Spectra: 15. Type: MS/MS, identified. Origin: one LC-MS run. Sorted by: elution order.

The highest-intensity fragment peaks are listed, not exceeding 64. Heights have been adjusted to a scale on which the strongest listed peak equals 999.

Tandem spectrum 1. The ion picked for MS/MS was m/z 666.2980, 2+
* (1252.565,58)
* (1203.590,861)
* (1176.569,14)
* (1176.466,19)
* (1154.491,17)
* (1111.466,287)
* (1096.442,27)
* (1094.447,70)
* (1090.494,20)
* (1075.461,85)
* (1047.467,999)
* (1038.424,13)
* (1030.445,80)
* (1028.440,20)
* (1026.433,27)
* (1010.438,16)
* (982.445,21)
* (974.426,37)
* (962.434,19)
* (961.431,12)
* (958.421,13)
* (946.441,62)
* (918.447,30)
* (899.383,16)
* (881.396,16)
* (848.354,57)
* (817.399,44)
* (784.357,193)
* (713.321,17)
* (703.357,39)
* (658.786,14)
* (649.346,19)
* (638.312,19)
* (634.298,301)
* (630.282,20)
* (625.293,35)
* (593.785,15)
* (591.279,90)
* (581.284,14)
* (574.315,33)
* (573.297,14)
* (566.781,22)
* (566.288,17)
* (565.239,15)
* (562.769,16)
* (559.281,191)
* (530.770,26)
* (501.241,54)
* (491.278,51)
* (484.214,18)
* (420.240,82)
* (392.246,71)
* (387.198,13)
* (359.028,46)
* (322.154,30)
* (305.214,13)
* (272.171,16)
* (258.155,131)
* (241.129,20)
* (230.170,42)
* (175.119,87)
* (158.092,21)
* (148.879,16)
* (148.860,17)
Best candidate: [+304.2071]-DAM[+15.9949]ENEM[+15.9949]R, probability 90%
Mods: a TMTpro tag on the N-terminus, oxidation on M3 and oxidation on M7; Organism: Mus musculus
Interpreted peaks:
y1	175.119
y2	322.154
y4	565.239
b1	420.240
b2	491.278
b3	638.312
b5	881.396
b6	1010.438
y1-NH3	158.092
y2-CH4SO	258.155
y3-CH4SO	387.198
y4-CH4SO	501.241
y5-CH4SO	630.282
y7-CH4SO	848.354
b3-CH4SO	574.315
b4-CH4SO	703.357
b5-CH4SO	817.399
b6-CH4SO	946.441
a1	392.246
a6	982.445
precursor-CH4SO^2	634.298
intact tag	305.214

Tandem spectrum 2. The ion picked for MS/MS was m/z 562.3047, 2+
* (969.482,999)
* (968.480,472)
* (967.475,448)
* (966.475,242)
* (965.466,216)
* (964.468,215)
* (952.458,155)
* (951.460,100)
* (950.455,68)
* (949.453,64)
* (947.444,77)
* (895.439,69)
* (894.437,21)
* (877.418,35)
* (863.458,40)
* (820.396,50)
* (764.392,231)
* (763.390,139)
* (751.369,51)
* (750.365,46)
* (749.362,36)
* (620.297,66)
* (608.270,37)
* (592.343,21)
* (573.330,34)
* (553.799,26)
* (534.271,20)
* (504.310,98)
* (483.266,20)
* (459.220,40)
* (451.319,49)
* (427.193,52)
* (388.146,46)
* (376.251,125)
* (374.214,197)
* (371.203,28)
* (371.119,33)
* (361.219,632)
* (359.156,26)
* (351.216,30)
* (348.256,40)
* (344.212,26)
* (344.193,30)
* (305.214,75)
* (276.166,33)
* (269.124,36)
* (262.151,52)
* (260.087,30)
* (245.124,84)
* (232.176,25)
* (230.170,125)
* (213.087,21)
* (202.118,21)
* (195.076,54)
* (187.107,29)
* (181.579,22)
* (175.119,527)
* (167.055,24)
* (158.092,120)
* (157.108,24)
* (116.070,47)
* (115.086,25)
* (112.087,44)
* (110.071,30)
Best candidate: [+304.2071]-AQSGDVSR, probability 95%
Mods: a TMTpro tag on the N-terminus; Organism: Mus musculus
Interpreted peaks:
y1	175.119
y2	262.151
y3	361.219
y6	620.297
b1	376.251
b2	504.310
b5	763.390
y1-H2O	157.108
y1-NH3	158.092
y2-NH3	245.124
y3-NH3	344.193
y4-NH3	459.220
b3-H2O	573.330
a1	348.256
internal SGD	260.087
internal SGDV	359.156
internal QSGD	388.146
imm(R-NH3)	112.087
intact tag	305.214

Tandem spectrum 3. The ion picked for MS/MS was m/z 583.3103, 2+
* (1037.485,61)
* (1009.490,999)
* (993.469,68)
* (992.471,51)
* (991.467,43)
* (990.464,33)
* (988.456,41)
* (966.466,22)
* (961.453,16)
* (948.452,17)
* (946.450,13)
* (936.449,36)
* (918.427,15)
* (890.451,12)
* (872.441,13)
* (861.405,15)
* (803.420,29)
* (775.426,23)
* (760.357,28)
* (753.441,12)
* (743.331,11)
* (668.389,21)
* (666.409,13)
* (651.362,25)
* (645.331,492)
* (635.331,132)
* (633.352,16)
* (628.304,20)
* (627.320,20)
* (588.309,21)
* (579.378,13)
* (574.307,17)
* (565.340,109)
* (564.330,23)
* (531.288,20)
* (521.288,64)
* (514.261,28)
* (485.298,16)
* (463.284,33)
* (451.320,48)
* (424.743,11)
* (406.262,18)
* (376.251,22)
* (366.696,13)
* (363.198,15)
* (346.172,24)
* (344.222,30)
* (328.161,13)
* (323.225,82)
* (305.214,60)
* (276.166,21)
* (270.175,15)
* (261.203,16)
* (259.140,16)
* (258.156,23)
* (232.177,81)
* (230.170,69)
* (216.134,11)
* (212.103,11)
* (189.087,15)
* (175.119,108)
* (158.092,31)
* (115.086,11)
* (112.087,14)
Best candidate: [+304.2071]-TDGGPASTR, probability 99%
Mods: a TMTpro tag on the N-terminus; Organism: Mus musculus
Interpreted peaks:
y1	175.119
y2	276.166
y3	363.198
y5	531.288
y6	588.309
y7	645.331
y8	760.357
b1	406.262
b2	521.288
b4	635.331
b6	803.420
b7	890.451
y1-NH3	158.092
y2-H2O	258.156
y2-NH3	259.140
y3-NH3	346.172
y5-NH3	514.261
y7-H2O	627.320
y7-NH3	628.304
y8-NH3	743.331
b7-H2O	872.441
a6	775.426
precursor-H2O^2	574.307
internal GGP	212.103
imm(R-NH3)	112.087
intact tag	305.214

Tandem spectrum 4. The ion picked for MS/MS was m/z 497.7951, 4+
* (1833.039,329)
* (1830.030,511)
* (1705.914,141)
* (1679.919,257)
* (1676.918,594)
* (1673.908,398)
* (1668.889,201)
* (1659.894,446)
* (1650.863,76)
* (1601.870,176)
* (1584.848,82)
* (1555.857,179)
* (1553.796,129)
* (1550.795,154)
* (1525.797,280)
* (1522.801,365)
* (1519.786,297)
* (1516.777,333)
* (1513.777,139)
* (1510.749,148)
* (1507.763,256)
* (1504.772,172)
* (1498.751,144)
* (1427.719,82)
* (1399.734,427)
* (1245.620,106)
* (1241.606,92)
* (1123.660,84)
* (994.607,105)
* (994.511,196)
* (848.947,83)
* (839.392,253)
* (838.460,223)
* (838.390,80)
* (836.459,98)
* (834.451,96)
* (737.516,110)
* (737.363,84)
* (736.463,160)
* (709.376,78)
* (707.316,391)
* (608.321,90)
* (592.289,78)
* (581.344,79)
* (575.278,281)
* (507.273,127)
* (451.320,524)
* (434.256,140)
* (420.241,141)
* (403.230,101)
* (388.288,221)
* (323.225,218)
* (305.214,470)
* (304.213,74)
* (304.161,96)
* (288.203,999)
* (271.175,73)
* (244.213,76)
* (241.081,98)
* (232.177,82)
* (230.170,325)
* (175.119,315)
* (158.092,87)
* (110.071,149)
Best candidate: [+304.2071]-K[+304.2071]QEEEERK[+304.2071], probability 90%
Mods: a TMTpro tag on the N-terminus, a TMTpro tag on K1 and a TMTpro tag on K8
Interpreted peaks:
y1	451.320
y2^2	304.213
y3	736.463
b1	737.516
b4	1123.660
intact tag	305.214

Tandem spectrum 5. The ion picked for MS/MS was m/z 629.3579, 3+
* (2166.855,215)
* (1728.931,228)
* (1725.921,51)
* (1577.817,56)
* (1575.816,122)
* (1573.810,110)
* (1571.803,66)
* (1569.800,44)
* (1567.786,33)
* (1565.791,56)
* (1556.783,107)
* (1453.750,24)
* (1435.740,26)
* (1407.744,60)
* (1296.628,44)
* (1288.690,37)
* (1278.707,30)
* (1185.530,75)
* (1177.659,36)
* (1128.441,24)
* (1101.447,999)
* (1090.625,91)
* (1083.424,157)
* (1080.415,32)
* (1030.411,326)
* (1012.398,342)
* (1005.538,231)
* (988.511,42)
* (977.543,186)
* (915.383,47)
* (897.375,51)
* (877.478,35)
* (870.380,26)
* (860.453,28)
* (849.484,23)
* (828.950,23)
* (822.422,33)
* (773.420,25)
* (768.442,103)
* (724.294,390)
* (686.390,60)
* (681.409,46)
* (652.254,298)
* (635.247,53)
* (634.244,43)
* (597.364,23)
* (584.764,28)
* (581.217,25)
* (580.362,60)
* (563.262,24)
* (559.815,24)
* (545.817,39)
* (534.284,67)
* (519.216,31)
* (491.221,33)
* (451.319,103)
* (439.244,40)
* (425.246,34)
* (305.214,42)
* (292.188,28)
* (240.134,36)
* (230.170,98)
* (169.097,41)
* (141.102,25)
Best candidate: [+304.2071]-RNQSSQISTEK[+304.2071], probability 99%
Mods: a TMTpro tag on the N-terminus and a TMTpro tag on K11; Organism: Mus musculus
Interpreted peaks:
y1	451.319
y2	580.362
y3	681.409
y4	768.442
b5	877.478
b5^2	439.244
b6	1005.538
b7^2	559.815
b10	1435.740
y10-H2O	1407.744
b3-NH3	686.390
b4-NH3	773.420
b5-NH3	860.453
b6-NH3	988.511
b9-H2O	1288.690
a5	849.484
a6	977.543
intact tag	305.214

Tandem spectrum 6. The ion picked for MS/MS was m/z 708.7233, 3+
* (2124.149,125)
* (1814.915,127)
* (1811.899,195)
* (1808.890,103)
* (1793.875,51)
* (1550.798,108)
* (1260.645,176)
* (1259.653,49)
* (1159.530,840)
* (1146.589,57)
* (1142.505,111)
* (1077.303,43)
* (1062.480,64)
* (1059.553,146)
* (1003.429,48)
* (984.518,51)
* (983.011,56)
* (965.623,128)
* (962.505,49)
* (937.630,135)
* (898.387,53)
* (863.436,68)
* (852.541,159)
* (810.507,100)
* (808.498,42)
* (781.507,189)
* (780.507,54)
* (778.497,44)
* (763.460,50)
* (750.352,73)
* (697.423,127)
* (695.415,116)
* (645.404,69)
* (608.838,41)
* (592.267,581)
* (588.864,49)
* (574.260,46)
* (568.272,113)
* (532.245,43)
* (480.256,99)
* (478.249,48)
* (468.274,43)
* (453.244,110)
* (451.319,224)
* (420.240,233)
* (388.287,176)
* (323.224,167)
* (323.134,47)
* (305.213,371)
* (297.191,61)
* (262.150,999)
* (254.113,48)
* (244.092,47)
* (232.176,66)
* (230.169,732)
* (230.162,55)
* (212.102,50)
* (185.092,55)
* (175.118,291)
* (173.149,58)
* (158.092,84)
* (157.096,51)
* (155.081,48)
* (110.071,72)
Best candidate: [+304.2071]-DK[+304.2071]IPGGLQDSQDSR, probability 99%
Mods: a TMTpro tag on the N-terminus and a TMTpro tag on K2; Organism: Mus musculus
Interpreted peaks:
y1	175.118
y2	262.150
y5	592.267
y10	1062.480
y11	1159.530
b1	420.240
b2	852.541
b3	965.623
b6^2	588.864
b7^2	645.404
y1-NH3	158.092
y5-H2O	574.260
y11-NH3	1142.505
a3	937.630
precursor	2124.149
internal PG	155.081
internal PGG	212.102
internal QD	244.092
internal PGGLQ	453.244
internal PGGLQD	568.272
intact tag	305.213

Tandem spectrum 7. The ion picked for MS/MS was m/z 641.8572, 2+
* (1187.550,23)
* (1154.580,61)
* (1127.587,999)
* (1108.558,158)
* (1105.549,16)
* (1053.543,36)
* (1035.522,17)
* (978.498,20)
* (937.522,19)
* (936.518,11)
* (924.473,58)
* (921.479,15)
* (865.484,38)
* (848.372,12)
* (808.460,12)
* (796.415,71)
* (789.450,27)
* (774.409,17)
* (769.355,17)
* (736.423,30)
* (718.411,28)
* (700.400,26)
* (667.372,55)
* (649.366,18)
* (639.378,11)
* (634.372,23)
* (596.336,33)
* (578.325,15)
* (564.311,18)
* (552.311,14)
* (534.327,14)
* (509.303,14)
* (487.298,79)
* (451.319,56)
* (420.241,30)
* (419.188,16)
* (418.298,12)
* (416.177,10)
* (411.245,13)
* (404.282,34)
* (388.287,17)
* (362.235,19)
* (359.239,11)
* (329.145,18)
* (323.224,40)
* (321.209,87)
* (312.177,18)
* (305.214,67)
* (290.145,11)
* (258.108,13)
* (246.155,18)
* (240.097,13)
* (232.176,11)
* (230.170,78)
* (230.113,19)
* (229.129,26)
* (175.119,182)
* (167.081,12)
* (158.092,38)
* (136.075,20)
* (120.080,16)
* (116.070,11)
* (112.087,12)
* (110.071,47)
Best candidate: [+304.2071]-GFSAEQIAR, probability 99%
Mods: a TMTpro tag on the N-terminus; Organism: Mus musculus
Interpreted peaks:
y1	175.119
y2	246.155
y3	359.239
y4	487.298
y7	774.409
y8	921.479
b1	362.235
b2	509.303
b3	596.336
b4	667.372
b5	796.415
b6	924.473
y1-NH3	158.092
y2-NH3	229.129
b3-H2O	578.325
b4-H2O	649.366
a4	639.378
internal AEQ	329.145
internal SAEQ	416.177
imm(R-NH3)	112.087
imm(F)	120.080
intact tag	305.214

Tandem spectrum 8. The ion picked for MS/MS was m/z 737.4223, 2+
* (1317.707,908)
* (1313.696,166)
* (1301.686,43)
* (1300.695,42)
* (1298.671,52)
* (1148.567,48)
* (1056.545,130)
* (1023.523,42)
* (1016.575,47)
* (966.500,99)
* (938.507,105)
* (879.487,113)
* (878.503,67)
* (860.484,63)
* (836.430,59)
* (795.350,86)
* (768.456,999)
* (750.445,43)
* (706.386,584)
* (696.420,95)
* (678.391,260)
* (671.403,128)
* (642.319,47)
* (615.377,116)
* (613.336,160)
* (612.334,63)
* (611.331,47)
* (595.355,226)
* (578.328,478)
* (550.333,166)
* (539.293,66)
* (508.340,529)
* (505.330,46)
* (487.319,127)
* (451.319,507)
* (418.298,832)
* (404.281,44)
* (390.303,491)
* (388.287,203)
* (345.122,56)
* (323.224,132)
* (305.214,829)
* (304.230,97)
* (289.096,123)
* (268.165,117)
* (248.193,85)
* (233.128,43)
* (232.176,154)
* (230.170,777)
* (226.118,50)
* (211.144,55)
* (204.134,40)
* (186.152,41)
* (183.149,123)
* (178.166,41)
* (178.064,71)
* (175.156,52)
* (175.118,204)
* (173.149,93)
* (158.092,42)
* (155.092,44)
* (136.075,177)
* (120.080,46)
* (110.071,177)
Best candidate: [+304.2071]-LC[+57.0215]QPYGK[+304.2071], probability 99%
Mods: a TMTpro tag on the N-terminus, carbamidomethylation on C2 and a TMTpro tag on K7
Interpreted peaks:
y1	451.319
y2	508.340
y3	671.403
y4	768.456
y6	1056.545
b1	418.298
b2	578.328
b3	706.386
b5	966.500
b6	1023.523
y4-H2O	750.445
y5-NH3	879.487
a1	390.303
a2	550.333
a3	678.391
a5	938.507
internal QP	226.118
internal C[+57.0215]Q	289.096
imm(Y)	136.075
intact tag	305.214

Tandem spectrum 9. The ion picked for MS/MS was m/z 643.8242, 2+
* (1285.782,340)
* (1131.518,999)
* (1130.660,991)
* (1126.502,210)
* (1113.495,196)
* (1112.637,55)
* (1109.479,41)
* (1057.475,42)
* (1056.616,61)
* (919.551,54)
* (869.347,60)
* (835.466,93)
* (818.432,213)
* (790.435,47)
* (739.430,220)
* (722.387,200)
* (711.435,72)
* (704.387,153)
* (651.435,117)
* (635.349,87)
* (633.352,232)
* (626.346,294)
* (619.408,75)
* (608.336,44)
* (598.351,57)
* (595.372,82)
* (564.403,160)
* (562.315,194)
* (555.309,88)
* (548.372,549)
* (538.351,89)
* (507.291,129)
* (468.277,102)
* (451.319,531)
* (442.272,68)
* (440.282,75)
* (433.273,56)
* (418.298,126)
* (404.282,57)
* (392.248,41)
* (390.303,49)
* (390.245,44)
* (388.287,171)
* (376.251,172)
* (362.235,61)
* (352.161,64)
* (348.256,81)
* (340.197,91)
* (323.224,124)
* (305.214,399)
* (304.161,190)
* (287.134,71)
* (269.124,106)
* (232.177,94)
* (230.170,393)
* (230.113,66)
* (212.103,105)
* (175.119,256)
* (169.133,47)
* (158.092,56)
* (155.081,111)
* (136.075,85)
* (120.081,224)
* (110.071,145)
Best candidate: [+304.2071]-LMSSMEER, probability 90%
Mods: a TMTpro tag on the N-terminus; Organism: Mus musculus
Interpreted peaks:
y1	175.119
y2	304.161
y7	869.347
b1	418.298
y1-NH3	158.092
y2-NH3	287.134
a1	390.303
intact tag	305.214

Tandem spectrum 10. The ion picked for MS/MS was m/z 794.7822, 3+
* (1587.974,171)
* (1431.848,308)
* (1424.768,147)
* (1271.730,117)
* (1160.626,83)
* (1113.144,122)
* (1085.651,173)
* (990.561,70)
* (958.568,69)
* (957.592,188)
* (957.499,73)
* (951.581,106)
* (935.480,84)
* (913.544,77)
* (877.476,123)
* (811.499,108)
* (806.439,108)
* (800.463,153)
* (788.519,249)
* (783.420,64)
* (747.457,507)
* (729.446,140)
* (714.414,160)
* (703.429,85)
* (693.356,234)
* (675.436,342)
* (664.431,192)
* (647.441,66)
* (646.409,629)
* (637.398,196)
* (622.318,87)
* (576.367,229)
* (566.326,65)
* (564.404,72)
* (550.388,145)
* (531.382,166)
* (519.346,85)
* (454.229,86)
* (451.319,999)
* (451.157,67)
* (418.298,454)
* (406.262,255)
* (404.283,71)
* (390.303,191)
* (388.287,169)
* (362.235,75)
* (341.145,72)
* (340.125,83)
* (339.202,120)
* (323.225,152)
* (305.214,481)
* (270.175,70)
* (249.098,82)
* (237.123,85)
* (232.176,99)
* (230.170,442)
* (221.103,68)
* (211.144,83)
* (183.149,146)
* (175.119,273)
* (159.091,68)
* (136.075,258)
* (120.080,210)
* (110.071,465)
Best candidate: [+304.2071]-ILDTPLQHSDFFNVK[+304.2071], probability 99%
Mods: a TMTpro tag on the N-terminus and a TMTpro tag on K15; Organism: Mus musculus
Interpreted peaks:
y1	451.319
y2	550.388
y3	664.431
y4	811.499
y5	958.568
y7	1160.626
b1	418.298
b2	531.382
b3	646.409
b4	747.457
b6	957.592
b7	1085.651
b10	1424.768
b4-H2O	729.446
b14-H2O^2	957.499
a1	390.303
internal PL-CO	183.149
internal PL	211.144
internal PLQ	339.202
internal HSD	340.125
imm(H)	110.071
imm(F)	120.080
intact tag	305.214
Another precursor seems to contribute: [+304.2071]-MGEAIETTQQLYPSLLER (3+), giving y1 175.119, b3 622.318, b4 693.356, y6 714.414, b5 806.439, y7 877.476, b6 935.480, y8 990.561

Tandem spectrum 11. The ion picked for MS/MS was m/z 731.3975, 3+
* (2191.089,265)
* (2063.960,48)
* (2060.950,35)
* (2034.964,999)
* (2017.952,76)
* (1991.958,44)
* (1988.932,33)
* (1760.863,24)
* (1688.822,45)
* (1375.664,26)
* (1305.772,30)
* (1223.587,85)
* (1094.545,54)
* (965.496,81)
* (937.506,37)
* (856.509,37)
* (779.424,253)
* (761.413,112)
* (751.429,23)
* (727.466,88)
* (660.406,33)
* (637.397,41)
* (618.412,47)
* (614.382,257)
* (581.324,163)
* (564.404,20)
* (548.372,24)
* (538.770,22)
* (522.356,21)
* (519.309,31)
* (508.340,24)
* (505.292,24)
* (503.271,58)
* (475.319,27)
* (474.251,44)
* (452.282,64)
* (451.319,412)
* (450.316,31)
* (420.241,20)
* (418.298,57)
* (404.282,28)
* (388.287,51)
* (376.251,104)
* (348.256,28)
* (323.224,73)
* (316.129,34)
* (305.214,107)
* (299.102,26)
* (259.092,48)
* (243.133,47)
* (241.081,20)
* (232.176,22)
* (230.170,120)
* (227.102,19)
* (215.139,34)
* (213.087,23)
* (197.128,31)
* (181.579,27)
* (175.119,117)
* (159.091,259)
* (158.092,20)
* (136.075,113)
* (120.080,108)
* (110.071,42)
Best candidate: [+304.2071]-FEPTWEELELYK[+304.2071], probability 99%
Mods: a TMTpro tag on the N-terminus and a TMTpro tag on K12; Organism: Mus musculus
Interpreted peaks:
y1	451.319
y2	614.382
y3	727.466
y4	856.509
b1	452.282
b2	581.324
b4	779.424
b5	965.496
b6	1094.545
b7	1223.587
y4-NH3^2	420.241
b4-H2O	761.413
a4	751.429
a5	937.506
imm(F)	120.080
imm(Y)	136.075
imm(W)	159.091
intact tag	305.214

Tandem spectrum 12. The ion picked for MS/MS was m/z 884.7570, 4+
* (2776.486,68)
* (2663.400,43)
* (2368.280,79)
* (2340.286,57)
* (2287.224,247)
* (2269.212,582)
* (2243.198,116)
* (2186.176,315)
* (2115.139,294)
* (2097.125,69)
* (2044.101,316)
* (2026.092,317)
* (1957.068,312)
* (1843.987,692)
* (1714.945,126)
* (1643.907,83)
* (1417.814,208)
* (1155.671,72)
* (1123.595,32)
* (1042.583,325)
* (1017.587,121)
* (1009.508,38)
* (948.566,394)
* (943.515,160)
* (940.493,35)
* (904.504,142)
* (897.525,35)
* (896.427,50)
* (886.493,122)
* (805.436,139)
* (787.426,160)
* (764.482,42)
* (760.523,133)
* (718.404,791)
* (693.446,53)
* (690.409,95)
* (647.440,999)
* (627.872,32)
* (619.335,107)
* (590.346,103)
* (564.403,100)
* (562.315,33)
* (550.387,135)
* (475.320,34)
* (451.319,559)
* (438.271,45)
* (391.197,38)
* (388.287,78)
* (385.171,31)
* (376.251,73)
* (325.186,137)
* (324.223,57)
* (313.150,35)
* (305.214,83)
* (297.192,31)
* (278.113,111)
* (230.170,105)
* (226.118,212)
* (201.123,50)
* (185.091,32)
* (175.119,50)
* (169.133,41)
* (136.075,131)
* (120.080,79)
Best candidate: [+304.2071]-AVDQSVLLMRPEAELSAATVYNLLPVK[+304.2071], probability 99%
Mods: a TMTpro tag on the N-terminus and a TMTpro tag on K27; Organism: Bos taurus
Interpreted peaks:
y1	451.319
y2	550.387
y3	647.440
y3^2	324.223
y4	760.523
b1	376.251
b2	475.320
b3	590.346
b4	718.404
b5	805.436
b6	904.504
b7	1017.587
b10	1417.814
b12	1643.907
b13	1714.945
b14	1843.987
b15	1957.068
b16	2044.101
b17	2115.139
b18	2186.176
b19	2287.224
b22	2663.400
b23	2776.486
b5-H2O	787.426
b6-H2O	886.493
b16-H2O	2026.092
b17-H2O	2097.125
b19-H2O	2269.212
b20-H2O	2368.280
a4	690.409
internal LS	201.123
internal YN	278.113
internal YNL	391.197
internal NLLP	438.271
imm(Y)	136.075
intact tag	305.214
Another precursor seems to contribute: [+304.2071]-AADGVPQVIVVLTDGQSEDGFALPSAELK[+304.2071] (4+), giving b3 562.315, y2 564.403, b4 619.335, y3 693.446, y4 764.482, b7 943.515, y6 948.566, b8 1042.583, b9 1155.671

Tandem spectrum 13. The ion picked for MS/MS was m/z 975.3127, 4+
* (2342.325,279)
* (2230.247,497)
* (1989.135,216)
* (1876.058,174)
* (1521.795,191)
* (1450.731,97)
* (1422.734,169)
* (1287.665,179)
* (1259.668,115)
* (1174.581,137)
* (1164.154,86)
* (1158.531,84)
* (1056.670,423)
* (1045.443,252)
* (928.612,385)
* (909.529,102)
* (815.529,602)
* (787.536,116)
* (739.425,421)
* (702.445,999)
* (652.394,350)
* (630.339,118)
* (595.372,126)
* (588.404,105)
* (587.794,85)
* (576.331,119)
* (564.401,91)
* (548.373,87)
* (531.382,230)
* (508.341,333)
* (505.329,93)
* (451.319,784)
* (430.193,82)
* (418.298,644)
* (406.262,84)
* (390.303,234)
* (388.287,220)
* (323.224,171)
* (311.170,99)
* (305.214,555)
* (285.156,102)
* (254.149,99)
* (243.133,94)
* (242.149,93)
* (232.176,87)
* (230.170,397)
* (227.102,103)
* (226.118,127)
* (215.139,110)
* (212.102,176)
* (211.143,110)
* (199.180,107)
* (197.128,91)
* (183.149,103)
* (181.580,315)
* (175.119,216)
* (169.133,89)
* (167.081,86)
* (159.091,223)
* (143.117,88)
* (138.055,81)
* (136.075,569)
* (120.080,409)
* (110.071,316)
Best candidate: [+304.2071]-ILGNLLQPPNERPELPSGLYVLGLTGISGSGK[+304.2071], probability 99%
Mods: a TMTpro tag on the N-terminus and a TMTpro tag on K32; Organism: Mus musculus
Interpreted peaks:
y1	451.319
y2	508.341
y3	595.372
y4	652.394
y5	739.425
y7	909.529
b1	418.298
b2	531.382
b3	588.404
b4	702.445
b5	815.529
b6	928.612
b7	1056.670
b14	1876.058
b15	1989.135
b18	2230.247
a1	390.303
a5	787.536
internal LP-CO	183.149
internal LT-H2O	197.128
internal LP	211.143
internal PN	212.102
internal LT	215.139
internal QP	226.118
internal PE	227.102
internal LQ	242.149
internal EL	243.133
internal LGN	285.156
imm(Y)	136.075
intact tag	305.214

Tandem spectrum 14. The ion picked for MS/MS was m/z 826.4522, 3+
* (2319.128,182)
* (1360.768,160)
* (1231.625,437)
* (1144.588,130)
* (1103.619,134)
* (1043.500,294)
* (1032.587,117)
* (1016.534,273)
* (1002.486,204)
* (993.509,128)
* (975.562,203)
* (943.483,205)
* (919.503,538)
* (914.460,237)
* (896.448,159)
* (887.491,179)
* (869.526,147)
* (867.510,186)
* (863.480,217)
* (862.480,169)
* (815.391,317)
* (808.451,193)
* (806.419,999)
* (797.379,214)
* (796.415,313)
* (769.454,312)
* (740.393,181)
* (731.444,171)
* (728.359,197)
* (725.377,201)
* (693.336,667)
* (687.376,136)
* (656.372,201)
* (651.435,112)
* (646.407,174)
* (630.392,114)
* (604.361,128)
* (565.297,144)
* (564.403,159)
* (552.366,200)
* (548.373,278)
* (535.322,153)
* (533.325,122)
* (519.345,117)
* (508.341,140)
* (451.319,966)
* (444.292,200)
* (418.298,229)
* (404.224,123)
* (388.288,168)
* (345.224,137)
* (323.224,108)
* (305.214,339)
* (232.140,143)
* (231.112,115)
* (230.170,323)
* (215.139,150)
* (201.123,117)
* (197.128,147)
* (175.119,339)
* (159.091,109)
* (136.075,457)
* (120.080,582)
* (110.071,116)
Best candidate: [+304.2071]-SEGDLILTLSQESLQDVLGR, probability 99%
Mods: a TMTpro tag on the N-terminus; Organism: Mus musculus
Interpreted peaks:
y1	175.119
y2	232.140
y3	345.224
y4	444.292
y6	687.376
y8	887.491
y9	1016.534
y10	1144.588
y11	1231.625
b4	693.336
b5	806.419
b6	919.503
b7	1032.587
intact tag	305.214
Another precursor seems to contribute: [+304.2071]-EMYSVEEAEQLMTLISAAR (3+), giving y4 404.224, b2 565.297, y6 630.392, b3 728.359, y7 731.444, b4 815.391, y8 862.480, b5 914.460, y9 975.562, b6 1043.500, y10 1103.619

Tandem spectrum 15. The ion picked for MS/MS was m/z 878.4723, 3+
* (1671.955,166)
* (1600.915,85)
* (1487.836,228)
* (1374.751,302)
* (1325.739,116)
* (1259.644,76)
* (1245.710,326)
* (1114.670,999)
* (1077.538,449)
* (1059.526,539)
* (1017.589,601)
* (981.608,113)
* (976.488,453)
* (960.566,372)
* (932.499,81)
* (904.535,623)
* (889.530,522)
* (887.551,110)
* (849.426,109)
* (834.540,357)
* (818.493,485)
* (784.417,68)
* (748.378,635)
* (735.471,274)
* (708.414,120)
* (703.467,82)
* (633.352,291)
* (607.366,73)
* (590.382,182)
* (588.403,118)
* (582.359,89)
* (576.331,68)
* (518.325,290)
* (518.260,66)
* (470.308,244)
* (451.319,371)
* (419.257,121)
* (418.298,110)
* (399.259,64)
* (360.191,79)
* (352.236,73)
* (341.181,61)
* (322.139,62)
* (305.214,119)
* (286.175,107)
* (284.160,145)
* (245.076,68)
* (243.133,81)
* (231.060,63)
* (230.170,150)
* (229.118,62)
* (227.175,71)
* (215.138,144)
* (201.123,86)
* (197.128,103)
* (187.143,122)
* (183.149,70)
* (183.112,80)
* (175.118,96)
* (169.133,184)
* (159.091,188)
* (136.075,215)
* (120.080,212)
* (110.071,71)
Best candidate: [+304.2071]-LGLFVFSQEMVFFSDMK[+304.2071], probability 90%
Mods: a TMTpro tag on the N-terminus and a TMTpro tag on K17; Organism: Mus musculus
Interpreted peaks:
y1	451.319
y2	582.359
y4	784.417
b1	418.298
b3	588.403
b4	735.471
b5	834.540
b6	981.608
b9	1325.739
imm(F)	120.080
intact tag	305.214
Another precursor seems to contribute: [+304.2071]-GGVDDEVTLSAYITIALLEMPLPVTHPVVR (4+), giving y1 175.118, b2 419.257, y4 470.308, b3 518.325, y5 607.366, b4 633.352, y6 708.414, b5 748.378, y8 904.535, b7 976.488, b8 1077.538, y10 1114.670, y11 1245.710, y12 1374.751, y13 1487.836, y14 1600.915, y15 1671.955

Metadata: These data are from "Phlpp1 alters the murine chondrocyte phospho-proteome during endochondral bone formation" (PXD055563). Sample source (organism): Mus musculus. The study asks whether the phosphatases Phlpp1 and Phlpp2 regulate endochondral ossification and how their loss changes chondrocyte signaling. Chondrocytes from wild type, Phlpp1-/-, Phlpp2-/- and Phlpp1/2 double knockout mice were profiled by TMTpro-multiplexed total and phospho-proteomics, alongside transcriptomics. Experimental condition: material: chondrocytes; extract: total protein (unenriched); fraction: 02. Cleavage enzyme: trypsin. Spectra from Orbitrap Fusion Lumos.